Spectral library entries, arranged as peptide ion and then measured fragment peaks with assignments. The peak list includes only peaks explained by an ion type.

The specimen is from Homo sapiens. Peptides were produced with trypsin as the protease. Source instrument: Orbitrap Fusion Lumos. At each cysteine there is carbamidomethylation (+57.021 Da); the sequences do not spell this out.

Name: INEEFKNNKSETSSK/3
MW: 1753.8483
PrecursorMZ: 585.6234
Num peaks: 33
120.0803 7 imm. F
129.1026 49 y1-H2O
130.0858 10 y1-NH3
147.1121 16 y1
200.1381 9 a2
211.1082 11 b2-NH3
216.0975 7 NE-CO internal
216.1348 8 y2-H2O
228.1339 34 b2
234.1447 14 y2
244.0921 17 NE internal
321.1788 9 y3
373.1378 8 NEE internal
422.2231 14 y4
547.9303 10 y14³⁺
548.2640 14 y14³⁺ 13C
551.2672 7 y5
561.7925 11 y10²⁺
579.9455 17 parent-NH3³⁺
626.8088 9 y11-NH3²⁺
635.3256 29 y11²⁺
638.3000 37 y6
690.8400 17 y12-H2O²⁺
699.8457 20 y12²⁺
755.3634 24 y13-H2O²⁺
755.8641 24 y13-NH3²⁺
764.3675 54 y13²⁺
766.3895 10 y7
812.3735 13 y14-H2O²⁺
812.8770 35 y14-NH3²⁺
821.3917 100 y14²⁺
994.4843 16 y9
1122.5640 8 y10
Estimated confidence: 99%